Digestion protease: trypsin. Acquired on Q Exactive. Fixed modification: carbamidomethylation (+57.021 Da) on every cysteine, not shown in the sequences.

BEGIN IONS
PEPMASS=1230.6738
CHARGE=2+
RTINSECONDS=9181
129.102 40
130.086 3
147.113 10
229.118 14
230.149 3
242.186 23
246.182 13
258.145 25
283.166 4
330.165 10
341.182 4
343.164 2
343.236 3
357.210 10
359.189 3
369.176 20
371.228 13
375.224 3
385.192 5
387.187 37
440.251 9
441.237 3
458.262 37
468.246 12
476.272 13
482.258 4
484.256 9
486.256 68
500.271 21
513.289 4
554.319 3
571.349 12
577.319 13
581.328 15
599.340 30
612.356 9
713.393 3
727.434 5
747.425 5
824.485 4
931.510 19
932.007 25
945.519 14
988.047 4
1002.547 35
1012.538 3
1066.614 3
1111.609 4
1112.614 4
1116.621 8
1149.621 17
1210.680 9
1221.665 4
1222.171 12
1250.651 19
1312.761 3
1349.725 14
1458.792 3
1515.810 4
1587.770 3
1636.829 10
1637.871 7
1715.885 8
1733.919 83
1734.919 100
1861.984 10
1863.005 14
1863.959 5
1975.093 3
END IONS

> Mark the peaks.
y1	147.113
y2	246.182
y3	375.224
y4	476.272
y5	577.319
y7	747.425
y9	945.519
y10	1002.547
y11	1149.621
y12	1250.651
y13	1349.725
y17	1733.919
y18	1861.984
y18++	931.510
y19	1975.093
y19++	988.047
y22++	1116.621
b2	229.118
b3	330.165
b4	387.187
b5	486.256
b6	599.340
b7	727.434
b8	824.485
b10	1012.538
b11	1111.609
b12	1210.680
b14	1458.792
b15	1515.810
y1-H2O	129.102
y1-NH3	130.086
y3-H2O	357.210
y4-H2O	458.262
y17-H2O	1715.885
b4-H2O	369.176
b5-H2O	468.246
b6-H2O	581.328
a4	359.189
p-H2O++	1221.665
p-NH3++	1222.171
internal-IK	242.186
internal-TGV	258.145
internal-TGVI	371.228
internal-PGMV	385.192
internal-PGMVV	484.256
y18++ 13C	932.007
b11 13C	1112.614
y17 13C	1734.919

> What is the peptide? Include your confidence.
1) VETGVIKPGMVVTFGPTGLTTEVK [0.99]

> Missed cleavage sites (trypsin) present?
No missed sites.

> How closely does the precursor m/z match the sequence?
A theoretical m/z of 1230.6746 puts the error at -0.6 ppm.